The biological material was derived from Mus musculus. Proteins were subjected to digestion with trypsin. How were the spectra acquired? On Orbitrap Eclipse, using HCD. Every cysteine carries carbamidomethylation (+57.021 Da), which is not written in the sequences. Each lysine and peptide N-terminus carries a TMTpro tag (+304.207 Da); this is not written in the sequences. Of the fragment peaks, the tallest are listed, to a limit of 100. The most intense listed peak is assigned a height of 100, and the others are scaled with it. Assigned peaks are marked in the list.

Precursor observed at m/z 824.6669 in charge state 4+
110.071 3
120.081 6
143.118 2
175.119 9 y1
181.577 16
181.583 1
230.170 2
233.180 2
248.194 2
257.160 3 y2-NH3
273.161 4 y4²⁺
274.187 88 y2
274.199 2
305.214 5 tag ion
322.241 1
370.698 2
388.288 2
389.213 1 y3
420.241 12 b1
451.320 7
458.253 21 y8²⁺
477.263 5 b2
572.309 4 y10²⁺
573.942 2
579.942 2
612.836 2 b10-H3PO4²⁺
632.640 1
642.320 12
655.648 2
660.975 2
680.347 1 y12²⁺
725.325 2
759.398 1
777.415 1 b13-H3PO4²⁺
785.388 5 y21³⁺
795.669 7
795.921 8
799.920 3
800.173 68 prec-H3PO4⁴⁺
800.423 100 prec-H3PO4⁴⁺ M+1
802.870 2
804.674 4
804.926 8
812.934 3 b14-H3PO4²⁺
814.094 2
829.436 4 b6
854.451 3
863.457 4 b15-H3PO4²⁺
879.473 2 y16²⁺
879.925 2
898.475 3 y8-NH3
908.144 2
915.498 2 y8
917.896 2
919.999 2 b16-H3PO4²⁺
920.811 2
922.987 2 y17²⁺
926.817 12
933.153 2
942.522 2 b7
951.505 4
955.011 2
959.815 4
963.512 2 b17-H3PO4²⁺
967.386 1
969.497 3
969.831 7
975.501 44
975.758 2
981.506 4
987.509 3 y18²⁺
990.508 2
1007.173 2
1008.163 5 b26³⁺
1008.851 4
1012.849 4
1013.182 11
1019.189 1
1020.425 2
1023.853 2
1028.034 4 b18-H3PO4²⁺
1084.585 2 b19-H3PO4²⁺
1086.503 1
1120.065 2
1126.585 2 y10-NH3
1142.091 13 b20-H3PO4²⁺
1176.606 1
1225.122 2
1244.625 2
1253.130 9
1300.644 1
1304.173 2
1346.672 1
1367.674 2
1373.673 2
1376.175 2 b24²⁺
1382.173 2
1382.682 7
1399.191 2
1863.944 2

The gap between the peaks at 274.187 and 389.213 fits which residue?
The difference is 115.026, which corresponds to aspartate (D), residue mass 115.027.

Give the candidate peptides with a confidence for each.
DGPPSALGS[+79.9663]RESLATLSELDLGAERDVR (confidence 95%)